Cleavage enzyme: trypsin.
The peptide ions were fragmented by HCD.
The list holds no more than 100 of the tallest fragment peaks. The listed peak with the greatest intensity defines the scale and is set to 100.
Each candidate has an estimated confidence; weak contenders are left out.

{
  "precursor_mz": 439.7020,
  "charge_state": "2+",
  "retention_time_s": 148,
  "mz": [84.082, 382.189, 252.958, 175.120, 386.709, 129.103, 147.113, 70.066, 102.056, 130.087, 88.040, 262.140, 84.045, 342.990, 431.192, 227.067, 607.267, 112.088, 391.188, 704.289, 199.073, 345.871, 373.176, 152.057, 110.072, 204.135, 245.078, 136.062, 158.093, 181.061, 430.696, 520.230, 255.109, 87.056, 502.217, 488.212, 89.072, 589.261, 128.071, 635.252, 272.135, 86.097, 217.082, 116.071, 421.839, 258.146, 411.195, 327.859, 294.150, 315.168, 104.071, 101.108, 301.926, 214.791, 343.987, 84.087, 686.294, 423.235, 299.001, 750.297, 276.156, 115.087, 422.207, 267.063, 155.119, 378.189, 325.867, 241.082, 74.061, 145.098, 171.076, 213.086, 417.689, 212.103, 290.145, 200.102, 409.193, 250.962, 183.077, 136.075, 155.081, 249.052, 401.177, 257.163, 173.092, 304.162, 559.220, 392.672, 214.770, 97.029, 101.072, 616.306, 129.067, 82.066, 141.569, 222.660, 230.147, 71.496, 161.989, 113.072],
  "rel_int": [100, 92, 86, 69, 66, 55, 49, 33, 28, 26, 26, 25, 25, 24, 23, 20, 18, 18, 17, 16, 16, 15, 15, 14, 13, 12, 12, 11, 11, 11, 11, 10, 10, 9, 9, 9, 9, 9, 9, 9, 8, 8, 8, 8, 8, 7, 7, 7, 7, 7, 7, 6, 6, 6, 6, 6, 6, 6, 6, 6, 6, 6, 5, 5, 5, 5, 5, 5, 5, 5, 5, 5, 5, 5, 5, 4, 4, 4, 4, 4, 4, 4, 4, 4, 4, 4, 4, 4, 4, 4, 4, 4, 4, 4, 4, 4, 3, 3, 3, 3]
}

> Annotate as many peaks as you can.
175.120: y1, 290.145: y2, 391.188: y3, 520.230: y4, 607.267: y5, 382.189: y6^2, 272.135: b2, 488.212: b4, 589.261: b5, 704.289: b6, 158.093: y1-17, 502.217: y4-18, 255.109: b2-17, 88.040: a1, 430.696: precursor-18^2, 431.192: precursor-17^2, 74.061: imm. T, 84.045: imm. E-18, 102.056: imm. E, 112.088: imm. R-17

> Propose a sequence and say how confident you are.
DRSETDR
Estimated confidence: almost certain, 99%
Lower-ranked matches: none close

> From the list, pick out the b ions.
b2, b4, b5 and b6.

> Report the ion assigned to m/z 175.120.
m/z 175.120 = y1; the last residue (R), charge 1+.